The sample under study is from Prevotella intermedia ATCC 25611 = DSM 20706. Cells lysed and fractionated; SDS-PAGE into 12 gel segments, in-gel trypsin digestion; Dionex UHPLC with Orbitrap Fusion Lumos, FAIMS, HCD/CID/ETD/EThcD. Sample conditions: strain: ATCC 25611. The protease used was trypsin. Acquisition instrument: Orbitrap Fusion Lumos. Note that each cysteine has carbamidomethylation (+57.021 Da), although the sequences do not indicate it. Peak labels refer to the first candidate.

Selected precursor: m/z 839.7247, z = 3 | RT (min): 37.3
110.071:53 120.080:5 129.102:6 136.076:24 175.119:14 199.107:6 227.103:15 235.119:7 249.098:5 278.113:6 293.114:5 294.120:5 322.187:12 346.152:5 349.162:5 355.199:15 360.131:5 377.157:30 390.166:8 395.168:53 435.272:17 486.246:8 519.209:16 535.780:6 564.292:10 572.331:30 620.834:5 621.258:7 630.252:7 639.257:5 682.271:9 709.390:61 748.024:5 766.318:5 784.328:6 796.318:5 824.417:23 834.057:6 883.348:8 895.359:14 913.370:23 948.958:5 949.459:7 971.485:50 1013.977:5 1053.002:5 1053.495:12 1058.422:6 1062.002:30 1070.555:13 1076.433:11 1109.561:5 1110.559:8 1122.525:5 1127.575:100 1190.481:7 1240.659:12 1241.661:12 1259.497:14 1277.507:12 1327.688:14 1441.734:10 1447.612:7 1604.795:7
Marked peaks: 175.119 [y1+ +R], 322.187 [y2+ +F], 435.272 [y3+ +L], 572.331 [y4+ +H], 709.390 [y5+ +H], 355.199 [y5++], 824.417 [y6+ +D], 971.485 [y7+ +F], 486.246 [y7++], 1070.555 [y8+ +V], 535.780 [y8++], 1127.575 [y9+ +G], 564.292 [y9++], 1240.659 [y10+ +I], 620.834 [y10++], 1327.688 [y11+ +S], 1441.734 [y12+ +N], 1604.795 [y13+ +Y], 948.958 [y15++ +YE], 1062.002 [y17++ +PE], 395.168 [b3+ +EQH], 621.258 [b5+ +PE], 784.328 [b6+ +Y], 913.370 [b7+ +E], 1076.433 [b8+ +Y], 1190.481 [b9+ +N], 1277.507 [b10+ +S], 639.257 [b10++], 1447.612 [b12+ +IG], 1109.561 [y9-H2O+], 1053.002 [y17-H2O++], 1053.495 [y17-NH3++], 377.157 [b3-H2O+], 766.318 [b6-H2O+], 895.359 [b7-H2O+], 1058.422 [b8-H2O+], 1259.497 [b10-H2O+], 630.252 [b10-H2O++], 834.057 [precursor-NH3+++], 199.107 [int. PE-CO], 227.103 [int. PE], 235.119 [int. HP], 278.113 [int. YN], 293.114 [int. EY], 390.166 [int. PEY], 519.209 [int. PEYE], 682.271 [int. PEYEY], 796.318 [int. PEYEYN], 110.071 [imm H], 120.080 [imm F], 136.076 [imm Y], 949.459 [y15++ M+1], 1241.661 [y10+ M+1]
Sequence: EQHPEYEYNSIGVFDHHLFR
Estimated confidence: 0.99
Theoretical neutral mass: 2516.1509 Da
Bond coverage: 16 of 19
Stretches of unproven order: E1-H3, P4-E5